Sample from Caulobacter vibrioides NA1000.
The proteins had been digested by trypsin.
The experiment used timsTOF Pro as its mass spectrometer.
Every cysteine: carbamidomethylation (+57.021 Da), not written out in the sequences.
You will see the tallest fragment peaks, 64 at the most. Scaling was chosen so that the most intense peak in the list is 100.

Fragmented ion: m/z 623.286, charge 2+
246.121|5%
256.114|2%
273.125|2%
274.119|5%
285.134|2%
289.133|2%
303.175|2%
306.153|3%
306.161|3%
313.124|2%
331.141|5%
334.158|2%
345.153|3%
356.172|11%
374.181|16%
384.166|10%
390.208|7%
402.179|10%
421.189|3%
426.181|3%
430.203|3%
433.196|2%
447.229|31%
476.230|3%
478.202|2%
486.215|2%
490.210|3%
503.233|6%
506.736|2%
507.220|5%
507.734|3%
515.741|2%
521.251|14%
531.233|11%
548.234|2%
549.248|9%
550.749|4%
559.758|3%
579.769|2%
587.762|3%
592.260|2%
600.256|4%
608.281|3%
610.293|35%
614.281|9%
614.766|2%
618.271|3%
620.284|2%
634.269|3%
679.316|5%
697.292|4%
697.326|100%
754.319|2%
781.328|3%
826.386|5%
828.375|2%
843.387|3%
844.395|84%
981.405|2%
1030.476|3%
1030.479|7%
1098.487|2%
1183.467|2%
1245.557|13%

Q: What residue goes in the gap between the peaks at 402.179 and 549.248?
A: A residue mass of 147.068, that of phenylalanine (F), matches the observed gap of 147.069.

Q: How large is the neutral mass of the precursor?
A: By the relation M = (m/z − 1.00728) × 2, M is 1244.557 Da.

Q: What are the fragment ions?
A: 303.175 is y2 +QR, 390.208 is y3 +S, 447.229 is y4 +G, 610.293 is y5 +Y, 697.326 is y6 +S, 844.395 is y7 +F, 1030.476 is y8 +W, 515.741 is y8++, 587.762 is y10++ +GS, 402.179 is b4, 549.248 is b5 +F, 430.203 is y4-NH3, 679.316 is y6-H2O, 826.386 is y7-H2O, 506.736 is y8-H2O++, 507.220 is y8-NH3++, 550.749 is y9-NH3++, 384.166 is b4-H2O, 531.233 is b5-H2O, 618.271 is b6-H2O, 781.328 is b7-H2O, 374.181 is a4, 521.251 is a5, 614.281 is parent-H2O++, 614.766 is parent-NH3++, 1245.557 is parent, 274.119 is int(SW), 331.141 is int(GSW), 421.189 is int(SWF)

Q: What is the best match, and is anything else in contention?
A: AGSWFSYGSQR
How sure: firm

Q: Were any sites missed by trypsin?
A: None present.

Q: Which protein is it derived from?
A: Protein RecA (recA, B8H3I7), residues 298 to 308.

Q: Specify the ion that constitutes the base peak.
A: The peak at m/z 697.326 belongs to y6, i.e. the last 6 residues (SYGSQR), charge 1+.